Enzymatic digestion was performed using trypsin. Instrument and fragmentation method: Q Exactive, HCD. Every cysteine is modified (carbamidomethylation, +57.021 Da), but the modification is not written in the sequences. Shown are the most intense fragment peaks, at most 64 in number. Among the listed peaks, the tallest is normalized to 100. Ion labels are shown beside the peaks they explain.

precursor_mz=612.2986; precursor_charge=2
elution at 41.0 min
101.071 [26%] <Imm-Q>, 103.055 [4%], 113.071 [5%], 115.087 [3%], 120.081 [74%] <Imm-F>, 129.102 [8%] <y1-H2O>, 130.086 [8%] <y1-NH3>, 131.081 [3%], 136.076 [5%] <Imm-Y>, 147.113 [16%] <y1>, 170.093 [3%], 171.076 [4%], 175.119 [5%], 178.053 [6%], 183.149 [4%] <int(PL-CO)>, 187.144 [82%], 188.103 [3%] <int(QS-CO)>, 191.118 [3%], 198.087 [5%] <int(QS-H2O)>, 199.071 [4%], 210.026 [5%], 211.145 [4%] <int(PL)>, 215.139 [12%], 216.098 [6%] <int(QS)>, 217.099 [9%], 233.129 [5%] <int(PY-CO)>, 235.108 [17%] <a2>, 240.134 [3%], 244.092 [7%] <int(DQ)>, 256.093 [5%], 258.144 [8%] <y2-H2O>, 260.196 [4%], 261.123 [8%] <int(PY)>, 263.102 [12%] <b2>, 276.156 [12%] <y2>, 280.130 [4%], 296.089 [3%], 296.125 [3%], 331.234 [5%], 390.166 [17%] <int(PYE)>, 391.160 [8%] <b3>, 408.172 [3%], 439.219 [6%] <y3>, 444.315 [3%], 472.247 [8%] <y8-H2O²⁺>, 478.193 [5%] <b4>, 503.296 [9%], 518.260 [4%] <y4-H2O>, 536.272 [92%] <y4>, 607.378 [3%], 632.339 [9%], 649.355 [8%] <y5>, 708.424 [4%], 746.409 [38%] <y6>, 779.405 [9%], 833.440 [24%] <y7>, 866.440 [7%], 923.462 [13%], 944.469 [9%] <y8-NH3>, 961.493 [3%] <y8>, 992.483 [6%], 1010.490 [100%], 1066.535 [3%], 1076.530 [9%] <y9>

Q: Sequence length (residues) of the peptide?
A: It has 10 residues.

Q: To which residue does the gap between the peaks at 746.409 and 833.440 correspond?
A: The residue matching the gap of 87.031 is serine (S), residue mass 87.032.

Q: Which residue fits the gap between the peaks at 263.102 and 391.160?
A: Gap: 128.058 | Match: glutamine (Q) | Residue mass: 128.059

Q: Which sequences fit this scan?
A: FDQSPLPYEK [99%]

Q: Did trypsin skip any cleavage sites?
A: None were missed.

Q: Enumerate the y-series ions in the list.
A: y1, y2, y3, y4, y5, y6, y7, y8 and y9.

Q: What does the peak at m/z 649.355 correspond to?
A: m/z 649.355 is due to y5, that is, the last 5 residues (LPYEK), charge 1+.